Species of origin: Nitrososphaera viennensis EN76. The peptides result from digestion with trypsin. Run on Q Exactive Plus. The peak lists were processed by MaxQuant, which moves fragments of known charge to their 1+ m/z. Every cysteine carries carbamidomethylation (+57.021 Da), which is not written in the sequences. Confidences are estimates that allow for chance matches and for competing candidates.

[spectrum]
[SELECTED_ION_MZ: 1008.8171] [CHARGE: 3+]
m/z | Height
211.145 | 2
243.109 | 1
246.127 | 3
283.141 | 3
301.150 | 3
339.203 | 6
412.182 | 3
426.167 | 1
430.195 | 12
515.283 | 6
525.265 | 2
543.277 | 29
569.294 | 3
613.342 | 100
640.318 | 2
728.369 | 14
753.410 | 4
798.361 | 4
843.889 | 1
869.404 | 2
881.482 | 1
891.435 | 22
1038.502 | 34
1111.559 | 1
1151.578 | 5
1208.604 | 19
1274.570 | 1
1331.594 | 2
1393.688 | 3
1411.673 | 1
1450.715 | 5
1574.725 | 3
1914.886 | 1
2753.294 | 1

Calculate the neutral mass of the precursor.
That works out to 3023.429 Da: (m/z − 1.00728) × 3.

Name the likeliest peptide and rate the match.
DGKEIPIQTEGGDAYGGQGLFYDPGGNLR
Chance of being right: 99%
Other contenders: nothing close

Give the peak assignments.
211.15 internal IP; 243.11 internal GGQ; 283.14 b3-H2O; 301.15 b3; 339.20 internal PIQ; 412.18 b4-H2O; 426.17 internal FYD; 430.20 b4; 515.28 a5; 525.27 b5-H2O; 543.28 b5; 569.29 internal PIQTE; 613.34 y6; 728.37 y7; 753.41 b7; 881.48 b8; 891.44 y8; 1038.50 y9; 1111.56 b10; 1151.58 y10; 1208.60 y11; 1274.57 b25-H2O^2; 1393.69 y13; 1411.67 b14; 1450.72 y14; 1574.73 b15

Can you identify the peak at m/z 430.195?
m/z 430.195 is assigned as b4, that is, the first 4 residues (DGKE), charge 1+.

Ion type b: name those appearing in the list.
b3, b4, b5, b7, b8, b10, b14 and b15.